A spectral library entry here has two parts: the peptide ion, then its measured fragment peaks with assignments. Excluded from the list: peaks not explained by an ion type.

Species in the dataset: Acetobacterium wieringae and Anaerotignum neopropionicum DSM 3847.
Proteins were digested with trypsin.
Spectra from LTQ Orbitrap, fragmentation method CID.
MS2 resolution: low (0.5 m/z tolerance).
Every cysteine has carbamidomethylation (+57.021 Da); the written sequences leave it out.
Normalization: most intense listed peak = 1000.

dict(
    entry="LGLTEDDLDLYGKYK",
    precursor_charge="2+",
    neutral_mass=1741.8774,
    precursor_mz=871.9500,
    peakList=[
    (310.22, 241, "y2"),
    (495.46, 431, "y4"),
    (658.46, 496, "y5"),
    (659.43, 167, "y5+i"),
    (680.23, 146, "y11(2+)"),
    (721.49, 144, "y12-18(2+)"),
    (726.24, 291, "b7-18"),
    (730.40, 984, "y12(2+)"),
    (744.27, 601, "b7"),
    (771.42, 1000, "y6"),
    (772.57, 297, "y6+i"),
    (786.97, 601, "y13(2+)"),
    (815.40, 532, "y14(2+)"),
    (862.96, 692, "precursor-18(2+)"),
    (886.29, 294, "y7"),
    (954.42, 337, "b9-18"),
    (955.39, 170, "b9-18+i"),
    (972.60, 326, "b9"),
    (999.66, 699, "y8"),
    (1067.34, 171, "b10-18"),
    (1114.54, 861, "y9"),
    (1115.54, 353, "y9+i"),
    (1229.50, 981, "y10"),
    (1230.63, 492, "y10+i"),
    (1433.73, 225, "b13"),
    (1459.51, 371, "y12"),
    (1460.62, 179, "y12+i")
]
)
Match confidence: near certain

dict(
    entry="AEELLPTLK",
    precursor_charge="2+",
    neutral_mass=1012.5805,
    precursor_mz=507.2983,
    peakList=[
    (173.08, 215, "a2"),
    (200.99, 297, "b2"),
    (443.23, 186, "b4"),
    (458.35, 996, "y4"),
    (459.41, 73, "y4+i"),
    (556.29, 228, "b5"),
    (571.45, 281, "y5"),
    (653.47, 79, "b6"),
    (684.39, 504, "y6"),
    (813.56, 1000, "y7")
]
)
Match confidence: near certain

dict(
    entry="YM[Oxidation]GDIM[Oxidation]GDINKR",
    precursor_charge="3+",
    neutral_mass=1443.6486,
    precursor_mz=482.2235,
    peakList=[
    (311.08, 45, "b2"),
    (425.38, 35, "y7(2+)"),
    (449.61, 120, "b8-18(2+) or b8-17(2+)"),
    (568.03, 1000, "y10(2+)"),
    (641.21, 208, "y11(2+)"),
    (702.45, 45, "y6")
]
)
Match confidence: near certain

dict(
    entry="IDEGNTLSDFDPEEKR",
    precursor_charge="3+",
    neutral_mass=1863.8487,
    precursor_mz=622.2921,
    peakList=[
    (229.21, 41, "b2"),
    (329.87, 61, "y5(2+)"),
    (561.77, 94, "y9(2+)"),
    (604.49, 32, "b11(2+)"),
    (658.31, 79, "y5"),
    (668.97, 84, "y11(2+)"),
    (725.93, 96, "y12(2+)"),
    (754.31, 237, "y13(2+)"),
    (809.81, 200, "y14-18(2+)"),
    (819.06, 1000, "y14(2+)"),
    (876.41, 712, "y15(2+)"),
    (920.52, 24, "y7"),
    (1207.39, 23, "b11")
]
)
Match confidence: near certain

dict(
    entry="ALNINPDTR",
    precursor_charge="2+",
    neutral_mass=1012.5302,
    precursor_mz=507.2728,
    peakList=[
    (299.28, 281, "b3"),
    (415.31, 173, "y7(2+)"),
    (472.15, 71, "y8(2+)"),
    (488.42, 938, "y4"),
    (489.60, 271, "y4+i"),
    (498.71, 475, "precursor-18(2+)"),
    (526.20, 269, "b5"),
    (527.25, 92, "b5+i"),
    (602.56, 1000, "y5"),
    (715.57, 546, "y6"),
    (738.33, 57, "b7"),
    (829.54, 547, "y7"),
    (830.64, 106, "y7+i")
]
)
Match confidence: near certain